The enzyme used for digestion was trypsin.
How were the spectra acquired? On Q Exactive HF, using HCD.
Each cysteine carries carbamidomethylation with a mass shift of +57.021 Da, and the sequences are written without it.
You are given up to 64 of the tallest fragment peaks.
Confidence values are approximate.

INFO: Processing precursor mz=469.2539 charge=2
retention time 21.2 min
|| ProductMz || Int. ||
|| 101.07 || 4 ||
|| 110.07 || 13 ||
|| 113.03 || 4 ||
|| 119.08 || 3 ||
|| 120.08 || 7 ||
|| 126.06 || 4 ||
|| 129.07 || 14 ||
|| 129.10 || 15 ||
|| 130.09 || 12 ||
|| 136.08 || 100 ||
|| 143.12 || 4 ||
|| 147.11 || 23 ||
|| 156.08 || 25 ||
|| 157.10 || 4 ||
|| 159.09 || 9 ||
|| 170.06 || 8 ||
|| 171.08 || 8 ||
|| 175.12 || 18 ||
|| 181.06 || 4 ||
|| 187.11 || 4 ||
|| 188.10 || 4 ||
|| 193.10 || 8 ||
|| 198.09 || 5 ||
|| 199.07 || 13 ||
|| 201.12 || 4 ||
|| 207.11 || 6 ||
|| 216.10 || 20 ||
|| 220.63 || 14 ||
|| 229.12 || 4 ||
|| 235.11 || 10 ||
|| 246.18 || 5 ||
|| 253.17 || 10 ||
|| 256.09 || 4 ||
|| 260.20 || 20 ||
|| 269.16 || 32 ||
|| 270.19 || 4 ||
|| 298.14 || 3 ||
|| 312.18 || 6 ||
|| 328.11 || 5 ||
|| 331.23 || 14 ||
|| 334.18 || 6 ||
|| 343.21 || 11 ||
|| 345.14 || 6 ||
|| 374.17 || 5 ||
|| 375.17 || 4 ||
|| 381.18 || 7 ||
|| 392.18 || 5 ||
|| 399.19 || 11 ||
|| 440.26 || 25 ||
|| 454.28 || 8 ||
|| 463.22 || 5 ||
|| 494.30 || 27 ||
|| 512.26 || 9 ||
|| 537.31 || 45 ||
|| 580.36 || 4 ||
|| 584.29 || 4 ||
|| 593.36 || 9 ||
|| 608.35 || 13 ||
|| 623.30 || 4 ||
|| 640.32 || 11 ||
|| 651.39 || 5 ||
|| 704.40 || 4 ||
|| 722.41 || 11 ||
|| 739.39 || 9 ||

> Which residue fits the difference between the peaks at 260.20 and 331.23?
It works out to 71.03, which fits alanine (A) (residue mass 71.04).

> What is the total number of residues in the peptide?
Residue count: 8.

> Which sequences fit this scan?
TNEVYALK (99%)

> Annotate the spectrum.
  147.11 y(1)
  260.20 y(2)
  331.23 y(3)
  494.30 y(4)
  593.36 y(5)
  722.41 y(6)
  216.10 b(2)
  345.14 b(3)
  129.10 y(1)-H2O
  130.09 y(1)-NH3
  704.40 y(6)-H2O
  198.09 b(2)-H2O
  199.07 b(2)-NH3
  328.11 b(3)-NH3
  188.10 a(2)
  334.18 int(VYA)
  374.17 int(EVY-H2O)
  392.18 int(EVY)
  463.22 int(EVYA)
  136.08 imm Y

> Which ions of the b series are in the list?
b2 and b3.

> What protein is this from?
cGMP-dependent protein kinase (CPKG1, Q695H0), residues 725 to 732.

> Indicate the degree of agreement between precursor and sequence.
+1.7 ppm, based on a calculated m/z of 469.2531.

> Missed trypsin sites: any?
No.